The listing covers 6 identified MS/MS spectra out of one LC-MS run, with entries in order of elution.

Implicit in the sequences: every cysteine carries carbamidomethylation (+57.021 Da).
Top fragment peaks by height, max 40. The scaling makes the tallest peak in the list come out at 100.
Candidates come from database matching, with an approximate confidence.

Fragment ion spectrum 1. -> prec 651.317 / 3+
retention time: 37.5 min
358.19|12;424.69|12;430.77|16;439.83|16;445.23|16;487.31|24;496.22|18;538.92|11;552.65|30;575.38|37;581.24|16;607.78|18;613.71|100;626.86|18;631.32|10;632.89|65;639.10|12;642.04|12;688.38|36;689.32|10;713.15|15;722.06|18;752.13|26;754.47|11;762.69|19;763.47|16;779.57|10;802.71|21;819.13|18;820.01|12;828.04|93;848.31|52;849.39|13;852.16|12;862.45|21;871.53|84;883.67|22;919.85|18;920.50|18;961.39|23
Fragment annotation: 358.19 -> y4; 445.23 -> y5 +S; 631.32 -> y6 +W; 688.38 -> y7 +G; 848.31 -> y8 +C; 424.69 -> y8^2+; 961.39 -> y9 +L; 722.06 -> y14^2+; 779.57 -> y15^2+ +D; 828.04 -> y16^2+ +P; 871.53 -> y17^2+ +S; 919.85 -> y18^2+ +P; 613.71 -> y18^3+; 439.83 -> b9^2+; 496.22 -> b10^2+ +L; 632.89 -> b12^2+ +LC; 754.47 -> b14^2+ +GW; 430.77 -> b9-H2O^2+; 487.31 -> b10-H2O^2+; 552.65 -> b11^2+ or y16^3+; 581.24 -> y11^2+ or y17^3+; 689.32 -> y7 isotope; 849.39 -> y8 isotope
Ranked matches:
1) LPSPDSGHSLLCGWSPGGK - 99%
Calculated mass: 1950.9258 Da
Matched intensity: 70%
Residues whose order the peaks leave open: S6-S9, P16-K19

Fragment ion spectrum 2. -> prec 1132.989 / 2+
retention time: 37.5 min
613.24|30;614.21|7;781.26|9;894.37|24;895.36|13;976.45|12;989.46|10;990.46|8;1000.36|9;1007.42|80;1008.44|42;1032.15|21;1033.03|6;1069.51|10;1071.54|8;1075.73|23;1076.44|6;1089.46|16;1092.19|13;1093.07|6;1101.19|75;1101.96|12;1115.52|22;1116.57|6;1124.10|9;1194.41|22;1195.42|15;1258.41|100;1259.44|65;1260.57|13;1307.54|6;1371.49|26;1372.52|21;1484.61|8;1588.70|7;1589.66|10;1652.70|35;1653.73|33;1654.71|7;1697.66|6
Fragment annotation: 1258.41 -> y10; 1371.49 -> y11 +L; 1484.61 -> y12 +L; 1652.70 -> y14 +PA; 1032.15 -> y18^2+; 1075.73 -> y19^2+ +S; 613.24 -> b6; 781.26 -> b8 +PA; 894.37 -> b9 +L; 1007.42 -> b10 +L; 1697.66 -> b16; 989.46 -> b10-H2O; 1076.44 -> a11; 1124.10 -> p-H2O^2+; 614.21 -> b6 isotope; 895.36 -> b9 isotope; 990.46 -> b10-H2O isotope; 1008.44 -> b10 isotope; 1259.44 -> y10 isotope; 1372.52 -> y11 isotope; 1653.73 -> y14 isotope
Ranked matches:
1) DSHSGEPALLPCGTCDM[+15.9949]VFR - 90%
Calculated mass: 2263.9660 Da
Matched intensity: 68%
Residues whose order the peaks leave open: H3-E6, P7-A8, P11-D16, M17-R20

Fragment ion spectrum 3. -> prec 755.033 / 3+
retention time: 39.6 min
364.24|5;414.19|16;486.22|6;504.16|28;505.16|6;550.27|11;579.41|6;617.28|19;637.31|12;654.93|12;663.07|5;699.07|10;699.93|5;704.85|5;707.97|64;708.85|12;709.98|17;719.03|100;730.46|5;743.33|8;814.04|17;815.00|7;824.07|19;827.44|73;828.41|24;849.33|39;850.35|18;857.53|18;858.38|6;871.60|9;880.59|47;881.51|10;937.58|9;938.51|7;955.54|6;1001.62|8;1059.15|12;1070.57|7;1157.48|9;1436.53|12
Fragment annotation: 504.16 -> y4; 617.28 -> y5 +L; 730.46 -> y6 +L; 827.44 -> y7 +P; 414.19 -> y7^2+; 955.54 -> y8 +Q; 1070.57 -> y9 +D; 1157.48 -> y10 +S; 579.41 -> y10^2+; 707.97 -> y12^2+ +PC; 814.04 -> y14^2+ +PD; 857.53 -> y15^2+ +S; 364.24 -> b3 +LHL; 550.27 -> b4 +W; 637.31 -> b5 +S; 849.33 -> b7 +PD; 654.93 -> b11^2+; 1436.53 -> b12 +Q; 719.03 -> b12^2+; 824.07 -> b14^2+ +PL; 880.59 -> b15^2+ +L; 937.58 -> b16^2+ +N; 1001.62 -> b17^2+ +Q; 1059.15 -> b18^2+ +D; 486.22 -> y4-H2O; 709.98 -> b12-H2O^2+; 871.60 -> b15-H2O^2+; 505.16 -> y4 isotope; 828.41 -> y7 isotope; 850.35 -> b7 isotope
Ranked matches:
1) LHLWSPDPCSDQPLLNQDK - 99%
Calculated mass: 2262.0739 Da
Matched intensity: 89%
Residues whose order the peaks leave open: L1-L3, P6-D7, P8-C9

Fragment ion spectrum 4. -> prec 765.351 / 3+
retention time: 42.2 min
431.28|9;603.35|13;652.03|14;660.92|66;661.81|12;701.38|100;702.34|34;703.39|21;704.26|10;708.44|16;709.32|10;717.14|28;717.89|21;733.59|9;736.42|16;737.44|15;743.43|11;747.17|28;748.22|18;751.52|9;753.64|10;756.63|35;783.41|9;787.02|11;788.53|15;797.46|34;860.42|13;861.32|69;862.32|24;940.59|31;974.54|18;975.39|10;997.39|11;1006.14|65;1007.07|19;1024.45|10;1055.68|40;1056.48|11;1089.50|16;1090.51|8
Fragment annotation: 701.38 -> y6; 861.32 -> y7 +C; 431.28 -> y7^2+; 1089.50 -> y9 +DL; 787.02 -> y13^2+; 860.42 -> y14^2+ +F; 940.59 -> y15^2+ +C; 1006.14 -> y16^2+ +M; 1055.68 -> y17^2+ +V; 736.42 -> y18^3+ +P; 603.35 -> b10^2+; 660.92 -> b11^2+ +D; 797.46 -> b13^2+ +LC; 708.44 -> b12-H2O^2+; 788.53 -> b13-H2O^2+; 974.54 -> y8 or b16^2+; 702.34 -> y6 isotope; 862.32 -> y7 isotope; 1090.51 -> y9 isotope
Ranked matches:
1) SPVMCFHFAQDLCPEQSLK - 99%
Calculated mass: 2293.0330 Da
Matched intensity: 65%
Residues whose order the peaks leave open: H7-Q10, P14-K19

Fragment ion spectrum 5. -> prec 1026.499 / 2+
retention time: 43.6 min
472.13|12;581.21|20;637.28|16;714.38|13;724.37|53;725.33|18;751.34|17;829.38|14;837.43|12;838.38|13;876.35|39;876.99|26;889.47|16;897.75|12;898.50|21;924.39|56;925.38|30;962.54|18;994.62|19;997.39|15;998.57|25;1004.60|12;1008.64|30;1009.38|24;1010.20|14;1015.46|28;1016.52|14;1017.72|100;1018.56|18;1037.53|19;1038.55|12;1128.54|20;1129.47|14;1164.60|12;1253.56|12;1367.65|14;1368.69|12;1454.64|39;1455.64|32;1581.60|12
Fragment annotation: 637.28 -> y5; 724.37 -> y6 +S; 837.43 -> y7 +L; 924.39 -> y8 +S; 1037.53 -> y9 +I; 1253.56 -> y11 +SE; 1367.65 -> y12 +N; 1454.64 -> y13 +S; 962.54 -> y18^2+; 1015.46 -> b10; 1128.54 -> b11 +I; 472.13 -> y4-H2O; 581.21 -> b6-NH3; 997.39 -> b10-H2O; 1017.72 -> p-H2O^2+; 725.33 -> y6 isotope; 925.38 -> y8 isotope; 1016.52 -> b10 isotope; 1038.55 -> y9 isotope; 1129.47 -> b11 isotope; 1368.69 -> y12 isotope; 1455.64 -> y13 isotope
Ranked matches:
1) QESGPVSNSEISLSFDLSR - 99%
Calculated mass: 2050.9807 Da
Matched intensity: 63%
Residues whose order the peaks leave open: E2-V6, S9-E10, F15-R19

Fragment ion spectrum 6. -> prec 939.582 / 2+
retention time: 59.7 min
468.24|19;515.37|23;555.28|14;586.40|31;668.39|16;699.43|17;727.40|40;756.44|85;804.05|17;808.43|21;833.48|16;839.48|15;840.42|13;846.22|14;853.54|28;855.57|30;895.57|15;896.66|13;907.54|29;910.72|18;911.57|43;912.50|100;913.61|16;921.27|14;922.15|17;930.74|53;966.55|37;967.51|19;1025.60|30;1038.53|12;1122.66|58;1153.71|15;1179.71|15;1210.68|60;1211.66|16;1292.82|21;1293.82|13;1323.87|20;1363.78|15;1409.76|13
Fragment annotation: 515.37 -> y4; 586.40 -> y5 +A; 699.43 -> y6 +L; 756.44 -> y7 +G; 855.57 -> y8 +V; 912.50 -> y9 +G; 1025.60 -> y10 +L; 1153.71 -> y11 +Q; 1210.68 -> y12 +G; 1323.87 -> y13 +L; 833.48 -> y17^2+; 555.28 -> b6; 668.39 -> b7 +L; 853.54 -> b9 +GQ; 966.55 -> b10 +L; 1122.66 -> b12 +GV; 1179.71 -> b13 +G; 1292.82 -> b14 +L; 1363.78 -> b15 +A; 895.57 -> y9-NH3; 930.74 -> p-H2O^2+; 913.61 -> y9 isotope; 967.51 -> b10 isotope; 1211.66 -> y12 isotope; 1293.82 -> b14 isotope
Ranked matches:
1) VLITGALGQLGVGLANLLR - 99%
Calculated mass: 1877.1462 Da
Matched intensity: 72%
Residues whose order the peaks leave open: V1-L2, I3-A6, N16-R19

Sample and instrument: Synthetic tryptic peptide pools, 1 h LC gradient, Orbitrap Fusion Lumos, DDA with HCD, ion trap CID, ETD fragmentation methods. Sample details: run type: standard; material: synthetic tryptic peptide pool. Fragmentation by CID. Fragment tolerance: 0.5 m/z. No biological sample was used; the peptides were synthesised.